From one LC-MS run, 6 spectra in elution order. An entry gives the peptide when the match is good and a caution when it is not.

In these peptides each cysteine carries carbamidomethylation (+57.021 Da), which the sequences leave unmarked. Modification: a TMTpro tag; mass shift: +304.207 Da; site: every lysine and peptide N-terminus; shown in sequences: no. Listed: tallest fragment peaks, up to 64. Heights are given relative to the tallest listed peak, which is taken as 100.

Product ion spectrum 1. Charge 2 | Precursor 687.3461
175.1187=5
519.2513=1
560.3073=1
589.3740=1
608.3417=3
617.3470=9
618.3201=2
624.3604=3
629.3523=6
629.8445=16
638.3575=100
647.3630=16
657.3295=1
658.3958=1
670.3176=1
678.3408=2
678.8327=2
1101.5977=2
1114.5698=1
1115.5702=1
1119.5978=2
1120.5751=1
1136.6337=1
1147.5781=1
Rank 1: QRS[Phospho]VSQER (0.99)
Identified fragments: p-H3PO4 2+ (638.3575); y(1) (175.1187); p-NH3 2+ (678.8327); b(7)-H3PO4 (1101.5977); y(5) (618.3201); p-H2O 2+ (678.3408); b(3)-H3PO4 (658.3958); y(4) (519.2513); b(2) (589.3740)

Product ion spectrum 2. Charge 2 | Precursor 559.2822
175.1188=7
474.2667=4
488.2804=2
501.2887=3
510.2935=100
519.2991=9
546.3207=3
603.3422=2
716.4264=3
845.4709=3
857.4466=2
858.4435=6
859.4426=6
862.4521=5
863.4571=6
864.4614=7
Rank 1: S[Phospho]ATGLER (0.65); else SAT[Phospho]GLER (0.30)
The site of the modification is ambiguous.
Identified fragments (top candidate): p-H3PO4 2+ (510.2935); y(1) (175.1188); y(4) (474.2667); b(6)-H3PO4 (845.4709); b(3)-H3PO4 (546.3207); b(5)-H3PO4 (716.4264); b(4)-H3PO4 (603.3422)

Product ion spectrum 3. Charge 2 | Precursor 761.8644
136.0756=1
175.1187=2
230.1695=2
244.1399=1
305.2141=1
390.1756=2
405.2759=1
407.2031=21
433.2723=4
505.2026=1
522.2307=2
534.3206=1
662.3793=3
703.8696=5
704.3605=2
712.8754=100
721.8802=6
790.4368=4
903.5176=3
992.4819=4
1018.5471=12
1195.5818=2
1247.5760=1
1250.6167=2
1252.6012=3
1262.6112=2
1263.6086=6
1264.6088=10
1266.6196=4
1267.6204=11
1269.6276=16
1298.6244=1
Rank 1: QTQQIDYS[Phospho]R (0.99)
Identified fragments: p-H3PO4 2+ (712.8754); y(3)-H3PO4 (407.2031); b(6) (1018.5471); b(4) (790.4368); b(1) (433.2723); y(8)-H3PO4 (992.4819); b(3) (662.3793); b(5) (903.5176); y(1) (175.1187); y(4)-H3PO4 (522.2307); immonium Y (136.0756); y(2)-H3PO4 (244.1399); b(2) (534.3206); a(1) (405.2759); intact tag (305.2141)

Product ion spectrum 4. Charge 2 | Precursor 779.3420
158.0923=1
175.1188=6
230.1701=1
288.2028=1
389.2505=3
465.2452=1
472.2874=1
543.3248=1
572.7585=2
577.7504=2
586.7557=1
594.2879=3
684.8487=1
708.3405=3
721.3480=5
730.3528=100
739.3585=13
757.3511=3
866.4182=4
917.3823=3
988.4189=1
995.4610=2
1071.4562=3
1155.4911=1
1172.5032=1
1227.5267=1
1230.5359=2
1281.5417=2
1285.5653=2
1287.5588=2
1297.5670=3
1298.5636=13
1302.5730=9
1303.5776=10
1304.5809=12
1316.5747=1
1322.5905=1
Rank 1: CEYCAT[Phospho]TLR (0.98)
Identified fragments: p-H3PO4 2+ (730.3528); y(1) (175.1188); y(7)-H3PO4 (866.4182); y(3) (389.2505); b(6)-H3PO4 (1071.4562); b(2) (594.2879); b(4) (917.3823); b(3) (757.3511); y(8)-H3PO4 (995.4610); b(5) (988.4189); b(1) (465.2452); b(7)-H3PO4 (1172.5032); y(2) (288.2028); y(5)-H3PO4 (543.3248); y(4)-H3PO4 (472.2874); y(1)-NH3 (158.0923)

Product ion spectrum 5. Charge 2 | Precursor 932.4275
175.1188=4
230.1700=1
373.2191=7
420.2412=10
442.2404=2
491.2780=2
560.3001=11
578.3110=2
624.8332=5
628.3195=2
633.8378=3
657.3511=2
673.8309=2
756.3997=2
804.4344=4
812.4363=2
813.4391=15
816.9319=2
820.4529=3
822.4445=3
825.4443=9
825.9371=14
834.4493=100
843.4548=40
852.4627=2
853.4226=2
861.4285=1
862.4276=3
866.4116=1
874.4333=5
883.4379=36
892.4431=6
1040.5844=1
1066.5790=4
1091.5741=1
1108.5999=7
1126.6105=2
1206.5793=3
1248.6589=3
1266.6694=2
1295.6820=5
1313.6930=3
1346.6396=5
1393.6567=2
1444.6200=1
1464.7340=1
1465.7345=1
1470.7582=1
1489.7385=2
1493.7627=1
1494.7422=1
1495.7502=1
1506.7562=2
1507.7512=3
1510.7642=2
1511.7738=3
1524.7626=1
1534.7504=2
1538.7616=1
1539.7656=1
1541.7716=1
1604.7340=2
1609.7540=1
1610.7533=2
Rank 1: DAS[Phospho]PINRWS[Phospho]PTR (0.90); else DAS[Phospho]PINRWSPT[Phospho]R (0.05)
The site of the modification is ambiguous.
Identified fragments (top candidate): p-H3PO4 2+ (883.4379); b(3)-H3PO4 (560.3001); b(1) (420.2412); y(3) (373.2191); y(9)-H3PO4 (1108.5999); y(11)-H3PO4 (1346.6396); y(1) (175.1188); y(9) (1206.5793); y(5)-H3PO4 (628.3195); y(4)-H3PO4 (442.2404); b(2) (491.2780); b(9)-H3PO4 (1393.6567); b(4)-H3PO4 (657.3511); y(11) (1444.6200); b(7)-H3PO4 (1040.5844)

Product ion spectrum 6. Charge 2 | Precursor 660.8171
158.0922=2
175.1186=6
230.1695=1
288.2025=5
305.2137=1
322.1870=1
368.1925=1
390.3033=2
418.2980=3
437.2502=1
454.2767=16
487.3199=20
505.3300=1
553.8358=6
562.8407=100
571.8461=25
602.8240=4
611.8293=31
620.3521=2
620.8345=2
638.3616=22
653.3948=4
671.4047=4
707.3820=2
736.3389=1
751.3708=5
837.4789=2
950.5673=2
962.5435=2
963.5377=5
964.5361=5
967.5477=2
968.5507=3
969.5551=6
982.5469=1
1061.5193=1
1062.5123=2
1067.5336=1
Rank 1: LS[Phospho]PSPS[Phospho]LR (0.90); else LS[Phospho]PS[Phospho]PSLR (0.10)
The site of the modification is ambiguous.
Identified fragments (top candidate): p-H3PO4 2+ (611.8293); y(6)-H3PO4 (638.3616); b(2)-H3PO4 (487.3199); y(4)-H3PO4 (454.2767); y(1) (175.1186); b(4)-H2O (751.3708); y(2) (288.2025); b(4)-H3PO4 (671.4047); b(1) (418.2980); a(1) (390.3033); y(1)-NH3 (158.0922); intact tag (305.2137); y(6) (736.3389)

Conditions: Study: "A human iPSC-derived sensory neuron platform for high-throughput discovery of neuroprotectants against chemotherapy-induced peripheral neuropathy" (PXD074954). Organism: Homo sapiens. Digestion of the proteins employed trypsin. Fragmentation by HCD; spectra measured on Orbitrap Ascend.